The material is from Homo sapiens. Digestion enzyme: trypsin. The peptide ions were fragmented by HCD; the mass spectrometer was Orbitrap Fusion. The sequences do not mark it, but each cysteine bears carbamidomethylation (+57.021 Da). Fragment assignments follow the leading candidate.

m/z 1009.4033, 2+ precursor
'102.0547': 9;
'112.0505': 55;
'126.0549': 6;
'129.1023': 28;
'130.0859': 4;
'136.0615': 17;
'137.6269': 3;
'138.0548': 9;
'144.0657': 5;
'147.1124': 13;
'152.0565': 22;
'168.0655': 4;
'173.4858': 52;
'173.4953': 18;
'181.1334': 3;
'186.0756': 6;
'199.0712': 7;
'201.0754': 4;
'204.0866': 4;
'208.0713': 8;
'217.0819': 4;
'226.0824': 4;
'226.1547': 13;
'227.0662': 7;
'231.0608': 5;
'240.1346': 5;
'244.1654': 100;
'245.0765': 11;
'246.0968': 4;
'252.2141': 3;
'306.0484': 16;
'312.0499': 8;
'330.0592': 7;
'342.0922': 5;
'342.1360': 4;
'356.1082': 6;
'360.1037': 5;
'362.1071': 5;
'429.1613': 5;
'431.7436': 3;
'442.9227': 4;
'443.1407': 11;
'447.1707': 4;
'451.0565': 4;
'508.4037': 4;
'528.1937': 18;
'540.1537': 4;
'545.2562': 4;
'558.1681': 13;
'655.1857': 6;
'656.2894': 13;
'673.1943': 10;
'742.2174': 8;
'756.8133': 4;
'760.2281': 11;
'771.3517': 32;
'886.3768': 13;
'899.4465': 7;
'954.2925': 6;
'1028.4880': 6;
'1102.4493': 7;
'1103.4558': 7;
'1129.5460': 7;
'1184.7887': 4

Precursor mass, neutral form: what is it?
By the relation M = (m/z − 1.00728) × 2, M is 2016.792 Da.

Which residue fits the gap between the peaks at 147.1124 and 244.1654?
The observed gap, 97.0530, agrees with the residue mass of proline (P), 97.0528.

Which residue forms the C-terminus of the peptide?
That is lysine (K).

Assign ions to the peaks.
y1+ +K = 147.1124 | y2+ +P = 244.1654 | y5+ +ADD = 545.2562 | y7+ +PE = 771.3517 | y8+ +K = 899.4465 | y9+ +E = 1028.4880 | y10+ +T = 1129.5460 | b2+ +(pyro)-QS = 199.0712 | b4+ +ED = 443.1407 | b5+ +D = 558.1681 | b6+ +D = 673.1943 | b7+ +S = 760.2281 | y1-H2O+ = 129.1023 | y1-NH3+ = 130.0859 | y2-H2O+ = 226.1547 | y6-H2O+ = 656.2894 | b5-H2O+ = 540.1537 | b6-H2O+ = 655.1857 | b7-H2O+ = 742.2174 | int EDD-H2O = 342.0922 | int EDD = 360.1037 | int SETE = 447.1707 | int PEADD = 528.1937 | immonium E = 102.0547

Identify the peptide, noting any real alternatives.
1. (pyro)-QSEDDDSETEKPEADDPK - firm, 99%

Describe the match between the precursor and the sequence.
The m/z calculates to 1009.4033, so the error is 0.0 ppm.

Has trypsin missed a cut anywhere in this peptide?
None present.

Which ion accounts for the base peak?
m/z 244.1654 is identified as y2+, representing the last 2 residues (PK), charge 1+.